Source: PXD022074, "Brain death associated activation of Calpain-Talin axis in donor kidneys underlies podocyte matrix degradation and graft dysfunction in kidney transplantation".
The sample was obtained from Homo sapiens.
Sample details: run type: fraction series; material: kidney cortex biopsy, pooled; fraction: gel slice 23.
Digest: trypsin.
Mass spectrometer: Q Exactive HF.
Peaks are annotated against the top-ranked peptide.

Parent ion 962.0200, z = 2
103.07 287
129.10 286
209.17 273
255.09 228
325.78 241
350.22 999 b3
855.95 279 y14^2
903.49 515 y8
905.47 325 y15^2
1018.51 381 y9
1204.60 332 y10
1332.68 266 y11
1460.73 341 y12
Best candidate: LVHLQKWDGQETTLVR, 90%
Modifications: none
Elemental formula: C86H139N25O25
Backbone bonds with an ion: 8 of 15
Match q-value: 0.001
Species: Homo sapiens